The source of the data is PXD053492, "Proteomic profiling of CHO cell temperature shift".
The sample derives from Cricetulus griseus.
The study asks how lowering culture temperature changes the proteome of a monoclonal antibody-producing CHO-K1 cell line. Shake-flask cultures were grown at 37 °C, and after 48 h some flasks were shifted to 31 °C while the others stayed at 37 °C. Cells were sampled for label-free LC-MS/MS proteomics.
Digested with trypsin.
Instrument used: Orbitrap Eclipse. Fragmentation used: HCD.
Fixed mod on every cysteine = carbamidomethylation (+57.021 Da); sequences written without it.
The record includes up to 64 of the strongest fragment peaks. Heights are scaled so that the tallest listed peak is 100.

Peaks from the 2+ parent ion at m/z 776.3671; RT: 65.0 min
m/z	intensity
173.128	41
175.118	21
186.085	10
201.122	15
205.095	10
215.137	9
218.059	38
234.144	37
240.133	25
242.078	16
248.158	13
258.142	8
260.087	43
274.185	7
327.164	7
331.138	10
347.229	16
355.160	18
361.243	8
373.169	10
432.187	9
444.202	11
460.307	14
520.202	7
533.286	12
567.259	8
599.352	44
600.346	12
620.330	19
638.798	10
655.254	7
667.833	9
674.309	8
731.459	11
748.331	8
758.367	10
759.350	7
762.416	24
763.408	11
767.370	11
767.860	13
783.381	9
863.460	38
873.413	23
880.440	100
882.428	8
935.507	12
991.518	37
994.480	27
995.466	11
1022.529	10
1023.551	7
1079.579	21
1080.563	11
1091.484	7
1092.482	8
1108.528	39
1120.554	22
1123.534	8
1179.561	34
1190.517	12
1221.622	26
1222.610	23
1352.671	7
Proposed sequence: DGSLANNPYSGDITK
Chance of being right: 99%
Molecular formula: C65H102N18O26
Precursor mass error: -1.0 ppm
From protein: Ubiquitin-associated protein 2 (Ubap2, A0A8C2MDT5)
Residues the ladder does not order: D1-S3, G11-D12, T14-K15
Peak assignments: 240.133 [int GSL-H2O], 242.078 [b3-H2O], 248.158 [y2], 258.142 [int GSL], 260.087 [b3], 355.160 [b4-H2O], 361.243 [y3], 373.169 [b4], 444.202 [b5], 520.202 [int PYSGD], 533.286 [y5], 620.330 [y6], 767.370 [precursor-H2O(2+)], 767.860 [precursor-NH3(2+)], 783.381 [y7], 880.440 [y8], 994.480 [y9], 1091.484 [y10-NH3], 1092.482 [y10-NH3 M+1], 1108.528 [y10], 1179.561 [y11]